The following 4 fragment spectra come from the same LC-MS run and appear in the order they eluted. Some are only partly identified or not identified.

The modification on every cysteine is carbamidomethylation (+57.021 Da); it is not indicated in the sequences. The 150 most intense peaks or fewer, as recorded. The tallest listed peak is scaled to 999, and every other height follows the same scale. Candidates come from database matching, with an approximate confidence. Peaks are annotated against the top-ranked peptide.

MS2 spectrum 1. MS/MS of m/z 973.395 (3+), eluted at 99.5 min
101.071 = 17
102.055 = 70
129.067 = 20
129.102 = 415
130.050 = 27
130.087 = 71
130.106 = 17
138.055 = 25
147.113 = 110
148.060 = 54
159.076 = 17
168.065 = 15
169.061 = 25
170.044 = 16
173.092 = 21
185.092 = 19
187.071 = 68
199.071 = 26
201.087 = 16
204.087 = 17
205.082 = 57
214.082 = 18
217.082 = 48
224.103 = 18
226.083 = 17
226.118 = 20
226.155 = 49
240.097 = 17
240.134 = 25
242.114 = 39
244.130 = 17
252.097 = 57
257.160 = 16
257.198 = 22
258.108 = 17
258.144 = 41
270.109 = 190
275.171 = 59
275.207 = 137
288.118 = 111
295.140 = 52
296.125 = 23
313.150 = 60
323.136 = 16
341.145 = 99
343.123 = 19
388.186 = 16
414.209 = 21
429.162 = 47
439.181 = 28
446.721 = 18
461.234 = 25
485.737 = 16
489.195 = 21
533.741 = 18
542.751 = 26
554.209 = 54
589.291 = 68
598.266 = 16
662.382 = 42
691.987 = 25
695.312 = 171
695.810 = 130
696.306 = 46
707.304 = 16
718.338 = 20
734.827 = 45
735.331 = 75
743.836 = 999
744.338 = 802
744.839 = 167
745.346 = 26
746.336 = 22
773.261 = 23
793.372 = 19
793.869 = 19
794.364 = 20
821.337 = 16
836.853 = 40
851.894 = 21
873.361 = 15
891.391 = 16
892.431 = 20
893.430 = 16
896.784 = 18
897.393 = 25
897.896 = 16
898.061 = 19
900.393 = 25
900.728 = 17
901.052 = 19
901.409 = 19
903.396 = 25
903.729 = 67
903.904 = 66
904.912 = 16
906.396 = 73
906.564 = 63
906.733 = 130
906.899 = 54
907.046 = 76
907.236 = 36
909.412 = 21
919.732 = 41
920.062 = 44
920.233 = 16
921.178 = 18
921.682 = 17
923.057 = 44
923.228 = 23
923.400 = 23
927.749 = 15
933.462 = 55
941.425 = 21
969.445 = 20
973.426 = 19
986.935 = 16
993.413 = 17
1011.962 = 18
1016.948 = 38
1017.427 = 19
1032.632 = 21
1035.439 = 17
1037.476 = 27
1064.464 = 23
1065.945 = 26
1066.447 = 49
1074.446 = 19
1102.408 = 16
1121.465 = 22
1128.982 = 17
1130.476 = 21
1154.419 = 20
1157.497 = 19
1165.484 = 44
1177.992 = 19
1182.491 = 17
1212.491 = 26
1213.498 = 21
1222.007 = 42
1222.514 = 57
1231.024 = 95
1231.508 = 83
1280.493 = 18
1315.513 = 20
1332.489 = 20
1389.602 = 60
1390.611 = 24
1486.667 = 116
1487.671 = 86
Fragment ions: imm Q (101.071), imm E (102.055), y1-H2O (129.102), y1-NH3 (130.087), y1-H2O iso1 (130.106), y1 (147.113), b3-H2O (214.082), internal EGA-H2O (240.097), y2-H2O (257.160), internal EGA (258.108), y2-NH3 (258.144), y2 (275.171), b4-H2O (343.123), internal PPED (439.181), y4 (461.234), b5 (489.195), internal PPEDD (554.209), y6 (589.291), y13(2+) (695.312), y13(2+) iso1 (695.810), y13(2+) iso2 (696.306), y7 (718.338), y14-H2O(2+) (734.827), y14-NH3(2+) (735.331), y14(2+) (743.836), y14(2+) iso1 (744.338), y14(2+) iso2 (744.839), y14(2+) iso3 (745.346), y15(2+) (793.372), y15(2+) iso1 (793.869), y15(2+) iso2 (794.364), y9 (933.462), y22-H3PO4(2+) (1165.484), b13-H3PO4 (1332.489), y13 (1389.602), y13 iso1 (1390.611), y14 (1486.667), y14 iso1 (1487.671)
Interpretation: GSSEQAES(+79.97)DNMDVPPEDDSKEGAGEQK selected as M+2 (80%); or GSS(+79.97)EQAESDNMDVPPEDDSKEGAGEQK selected as M+2 (5%)
Protein's organism: Homo sapiens

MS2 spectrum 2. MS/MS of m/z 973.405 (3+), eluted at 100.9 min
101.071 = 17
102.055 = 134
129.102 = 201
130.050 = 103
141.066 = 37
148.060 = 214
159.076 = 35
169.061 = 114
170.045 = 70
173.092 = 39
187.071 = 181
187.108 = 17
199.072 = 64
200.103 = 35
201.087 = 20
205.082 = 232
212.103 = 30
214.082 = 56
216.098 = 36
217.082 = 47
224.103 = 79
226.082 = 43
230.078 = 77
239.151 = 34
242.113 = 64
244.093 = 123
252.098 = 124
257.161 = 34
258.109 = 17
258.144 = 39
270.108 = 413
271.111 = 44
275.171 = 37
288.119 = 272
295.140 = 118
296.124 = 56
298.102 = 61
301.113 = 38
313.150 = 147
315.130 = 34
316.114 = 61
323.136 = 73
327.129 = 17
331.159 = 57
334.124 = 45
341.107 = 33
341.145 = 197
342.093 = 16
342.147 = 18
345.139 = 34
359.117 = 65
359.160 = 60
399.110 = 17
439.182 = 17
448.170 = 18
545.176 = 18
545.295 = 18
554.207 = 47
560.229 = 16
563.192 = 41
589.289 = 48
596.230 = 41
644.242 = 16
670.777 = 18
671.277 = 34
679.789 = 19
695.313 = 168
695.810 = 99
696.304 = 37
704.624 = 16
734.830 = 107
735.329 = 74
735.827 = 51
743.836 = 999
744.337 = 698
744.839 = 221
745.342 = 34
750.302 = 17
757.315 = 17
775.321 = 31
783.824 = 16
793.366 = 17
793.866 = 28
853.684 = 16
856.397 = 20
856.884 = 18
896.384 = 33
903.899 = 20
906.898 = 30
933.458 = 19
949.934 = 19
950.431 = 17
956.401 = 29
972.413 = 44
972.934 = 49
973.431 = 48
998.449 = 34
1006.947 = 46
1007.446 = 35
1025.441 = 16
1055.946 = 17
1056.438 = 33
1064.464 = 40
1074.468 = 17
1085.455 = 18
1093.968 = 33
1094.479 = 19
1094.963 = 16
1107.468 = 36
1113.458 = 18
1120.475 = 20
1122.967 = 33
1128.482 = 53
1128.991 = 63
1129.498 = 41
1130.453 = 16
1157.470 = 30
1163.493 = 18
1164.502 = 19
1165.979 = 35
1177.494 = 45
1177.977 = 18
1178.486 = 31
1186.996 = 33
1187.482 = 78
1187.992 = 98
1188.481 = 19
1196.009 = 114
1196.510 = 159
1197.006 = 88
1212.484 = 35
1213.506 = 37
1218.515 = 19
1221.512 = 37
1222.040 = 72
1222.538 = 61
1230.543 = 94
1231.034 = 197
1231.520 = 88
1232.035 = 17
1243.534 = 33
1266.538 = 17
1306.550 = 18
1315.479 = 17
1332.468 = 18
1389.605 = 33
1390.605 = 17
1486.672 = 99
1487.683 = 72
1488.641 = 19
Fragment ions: imm Q (101.071), a1 (102.055), y1-H2O (130.050), y1 (148.060), a2 (159.076), b2-H2O (169.061), b2 (187.071), y2 (205.082), b3-H2O (270.108), b3-H2O iso1 (271.111), b3 (288.119), internal ENG (301.113), y3-H2O (316.114), a4 (331.159), y3 (334.124), internal DNE-H2O (341.107), b4-H2O (341.145), b4-H2O iso1 (342.147), internal DNE (359.117), b4 (359.160), y4 (448.170), y5-H2O (545.176), y5 (563.192), y6-H2O (644.242), y10 (1107.468), y20(2+) (1122.967), b22(2+) (1177.494), y21(2+) (1187.482), y21(2+) iso1 (1187.992), y11-NH3 (1218.515), y23-H3PO4(2+) (1230.543), y23-H3PO4(2+) iso1 (1231.034), y12 (1306.550)
Interpretation: EGTAPSENGET(+79.97)KAEEAQKTESVDNEGE selected as M+2 (50%); or EGTAPSENGETKAEEAQKTES(+79.97)VDNEGE selected as M+2 (20%); or EGTAPSENGETKAEEAQKT(+79.97)ESVDNEGE selected as M+2 (15%); or EGTAPS(+79.97)ENGETKAEEAQKTESVDNEGE selected as M+2 (5%)
Protein's organism: Homo sapiens

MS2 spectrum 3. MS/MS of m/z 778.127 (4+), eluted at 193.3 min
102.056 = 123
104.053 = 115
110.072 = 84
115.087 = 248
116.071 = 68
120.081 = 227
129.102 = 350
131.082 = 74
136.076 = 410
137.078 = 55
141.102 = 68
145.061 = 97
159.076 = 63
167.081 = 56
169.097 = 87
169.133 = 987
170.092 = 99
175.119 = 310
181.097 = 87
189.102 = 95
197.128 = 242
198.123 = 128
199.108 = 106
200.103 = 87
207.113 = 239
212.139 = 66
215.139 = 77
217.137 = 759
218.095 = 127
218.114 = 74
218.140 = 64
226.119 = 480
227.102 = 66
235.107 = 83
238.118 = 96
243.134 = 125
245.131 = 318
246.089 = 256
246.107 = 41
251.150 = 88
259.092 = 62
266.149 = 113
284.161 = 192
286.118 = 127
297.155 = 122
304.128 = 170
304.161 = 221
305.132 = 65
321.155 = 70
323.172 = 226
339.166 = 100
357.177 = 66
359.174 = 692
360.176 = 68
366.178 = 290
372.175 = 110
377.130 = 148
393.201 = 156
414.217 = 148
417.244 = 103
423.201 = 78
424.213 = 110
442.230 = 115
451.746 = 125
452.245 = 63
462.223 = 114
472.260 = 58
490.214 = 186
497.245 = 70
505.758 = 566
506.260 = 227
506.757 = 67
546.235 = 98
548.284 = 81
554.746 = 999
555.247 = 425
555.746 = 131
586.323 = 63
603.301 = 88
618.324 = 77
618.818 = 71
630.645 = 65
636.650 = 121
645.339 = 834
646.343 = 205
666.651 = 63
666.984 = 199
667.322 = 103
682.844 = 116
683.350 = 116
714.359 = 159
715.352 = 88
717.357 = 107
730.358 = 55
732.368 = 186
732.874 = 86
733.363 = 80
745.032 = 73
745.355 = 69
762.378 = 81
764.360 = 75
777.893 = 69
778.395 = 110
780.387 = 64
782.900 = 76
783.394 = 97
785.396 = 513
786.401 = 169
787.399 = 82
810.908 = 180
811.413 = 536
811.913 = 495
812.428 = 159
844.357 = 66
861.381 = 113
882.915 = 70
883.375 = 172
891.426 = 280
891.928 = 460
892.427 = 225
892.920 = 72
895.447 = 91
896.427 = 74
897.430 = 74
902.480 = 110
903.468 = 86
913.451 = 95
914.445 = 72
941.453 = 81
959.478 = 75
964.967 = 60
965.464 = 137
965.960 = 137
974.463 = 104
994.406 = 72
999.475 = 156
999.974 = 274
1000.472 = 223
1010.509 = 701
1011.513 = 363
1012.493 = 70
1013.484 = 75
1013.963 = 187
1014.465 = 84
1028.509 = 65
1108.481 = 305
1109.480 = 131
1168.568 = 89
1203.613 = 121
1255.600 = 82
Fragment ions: imm E (102.056), imm M (104.053), internal AS-CO (131.082), internal PA-CO (141.102), internal SG (145.061), internal AS (159.076), internal PA (169.097), internal PV-CO (169.133), y1 (175.119), internal TP-H2O (181.097), internal PV (197.128), internal PQ-CO (198.123), internal TP (199.108), internal QA (200.103), internal IE-CO (215.139), a2 (217.137), internal MN-CO (218.095), a2 iso1 (218.140), internal PQ (226.119), internal IE (243.134), b2 (245.131), internal MN (246.089), internal SGT (246.107), internal EE (259.092), internal PVS-H2O (266.149), internal PVS (284.161), internal PQA (297.155), y2 (304.161), y5(2+) (323.172), internal TPAS (357.177), b3 (359.174), b3 iso1 (360.176), internal IEE (372.175), internal MNM (377.130), y7-H3PO4(2+) (393.201), y3 (417.244), internal PVSGT (442.230), a4 (462.223), b4 (490.214), y9-H3PO4(2+) (505.758), y9-H3PO4(2+) iso1 (506.260), y9-H3PO4(2+) iso2 (506.757), y9-NH3(2+) (546.235), y4 (548.284), y9(2+) (554.746), y9(2+) iso1 (555.247), y9(2+) iso2 (555.746), b5 (603.301), y5 (645.339), y5 iso1 (646.343), y6-H3PO4 (714.359), b14(2+) (780.387), y7-H3PO4 (785.396), y7-H3PO4 iso1 (786.401), y7-H3PO4 iso2 (787.399), b7-NH3 (844.357), b7 (861.381), y7 (883.375), y8-H3PO4 (913.451), b8 (974.463), y8-NH3 (994.406), y9-H3PO4 (1010.509), y9-H3PO4 iso1 (1011.513), y9 (1108.481), y9 iso1 (1109.480), y11-H3PO4 (1168.568), b10 (1203.613), y12-H3PO4 (1255.600)
Interpretation: IMNMIEEIKTPASTPVSGTPQAS(+79.97)PMIER selected as M+1 (99%)
Protein's organism: Homo sapiens

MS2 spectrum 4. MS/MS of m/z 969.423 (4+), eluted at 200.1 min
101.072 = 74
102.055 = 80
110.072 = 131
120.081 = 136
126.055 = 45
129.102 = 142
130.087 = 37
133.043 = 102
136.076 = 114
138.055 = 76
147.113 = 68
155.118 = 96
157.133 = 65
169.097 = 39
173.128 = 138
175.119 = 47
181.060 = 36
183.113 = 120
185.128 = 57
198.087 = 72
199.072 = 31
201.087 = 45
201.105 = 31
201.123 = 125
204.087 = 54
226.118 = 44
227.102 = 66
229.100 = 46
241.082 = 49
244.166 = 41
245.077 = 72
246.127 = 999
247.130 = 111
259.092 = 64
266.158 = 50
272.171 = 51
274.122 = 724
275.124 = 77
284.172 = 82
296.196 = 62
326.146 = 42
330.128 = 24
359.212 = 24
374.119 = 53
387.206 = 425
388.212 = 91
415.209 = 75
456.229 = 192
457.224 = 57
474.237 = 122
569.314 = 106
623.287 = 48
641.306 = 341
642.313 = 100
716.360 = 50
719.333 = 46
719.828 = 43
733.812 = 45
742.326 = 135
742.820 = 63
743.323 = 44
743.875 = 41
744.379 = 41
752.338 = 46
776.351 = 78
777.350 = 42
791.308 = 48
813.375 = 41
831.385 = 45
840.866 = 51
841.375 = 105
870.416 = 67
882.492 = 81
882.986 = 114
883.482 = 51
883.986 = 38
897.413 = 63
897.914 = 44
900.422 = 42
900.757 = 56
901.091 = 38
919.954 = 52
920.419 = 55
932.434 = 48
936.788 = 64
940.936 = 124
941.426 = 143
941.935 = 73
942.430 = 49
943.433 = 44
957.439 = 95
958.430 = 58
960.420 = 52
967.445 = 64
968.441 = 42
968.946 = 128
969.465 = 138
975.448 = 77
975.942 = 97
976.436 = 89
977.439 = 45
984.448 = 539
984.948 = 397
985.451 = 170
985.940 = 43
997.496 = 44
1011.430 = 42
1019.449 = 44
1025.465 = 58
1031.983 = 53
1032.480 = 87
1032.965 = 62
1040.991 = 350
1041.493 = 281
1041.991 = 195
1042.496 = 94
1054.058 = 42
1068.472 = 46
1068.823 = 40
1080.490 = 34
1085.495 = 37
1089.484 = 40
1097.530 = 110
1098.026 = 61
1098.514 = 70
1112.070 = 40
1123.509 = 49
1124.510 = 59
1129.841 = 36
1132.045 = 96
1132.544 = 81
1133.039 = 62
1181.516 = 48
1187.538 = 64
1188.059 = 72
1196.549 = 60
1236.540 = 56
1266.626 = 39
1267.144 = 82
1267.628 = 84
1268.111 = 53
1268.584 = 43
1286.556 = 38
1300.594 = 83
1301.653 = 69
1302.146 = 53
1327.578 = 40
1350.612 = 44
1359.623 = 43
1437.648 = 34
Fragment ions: imm Q (101.072), imm E (102.055), imm H (110.072), y1-H2O (129.102), y1-NH3 (130.087), a1 (133.043), y1 (147.113), internal LS-CO (173.128), internal LS-H2O (183.113), internal LS (201.123), internal QP (226.118), internal PE (227.102), internal EE-H2O (241.082), internal ED (245.077), a2 (246.127), a2 iso1 (247.130), internal EE (259.092), b2 (274.122), b2 iso1 (275.124), y2 (284.172), a3 (359.212), internal EDE (374.119), b3 (387.206), b3 iso1 (388.212), y3 (415.209), b4-H2O (456.229), b4 (474.237), b5-H2O (569.314), y5-H2O (623.287), y5 (641.306), y5 iso1 (642.313), b6 (716.360), y12(2+) (719.333), y12(2+) iso1 (719.828), y6-NH3 (752.338), y13(2+) (776.351), b7-H2O (813.375), b7 (831.385), y14(2+) (840.866), y14(2+) iso1 (841.375), y7 (870.416), y15(2+) (897.413), y15(2+) iso1 (897.914), a8 (932.434), y16(2+) (940.936), y8 (957.439), b8 (960.420), y17-H2O(2+) (975.448), y17-H2O(2+) iso1 (975.942), y17-H2O(2+) iso2 (976.436), y17(2+) (984.448), y17(2+) iso1 (984.948), y17(2+) iso2 (985.451), y18-H2O(2+) (1031.983), y18-NH3(2+) (1032.480), y18(2+) (1040.991), y18(2+) iso1 (1041.493), y18(2+) iso2 (1041.991), y18(2+) iso3 (1042.496), y9-NH3 (1068.472), y9 (1085.495), b9 (1089.484), y19(2+) (1097.530), y19(2+) iso1 (1098.026), y20-H3PO4(2+) (1132.045), y20-H3PO4(2+) iso1 (1132.544), y20-H3PO4(2+) iso2 (1133.039), y10-NH3 (1196.549), y21-NH3(2+) (1236.540), b11-H3PO4 (1286.556), y11 (1300.594), y12 (1437.648)
Interpretation: CLLSIEDEES(+79.97)QQS(+79.97)ILSSLENHSQQSTQPEMHK selected as M+2 (98%)
Protein's organism: Homo sapiens

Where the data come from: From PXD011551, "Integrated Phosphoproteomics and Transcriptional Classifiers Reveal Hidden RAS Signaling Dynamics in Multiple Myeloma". Sample organism: Homo sapiens. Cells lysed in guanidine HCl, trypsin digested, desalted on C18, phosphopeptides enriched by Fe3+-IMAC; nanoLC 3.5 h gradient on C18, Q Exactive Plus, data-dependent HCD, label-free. Digestion was done with trypsin. Spectra were recorded on Q Exactive Plus using HCD fragmentation.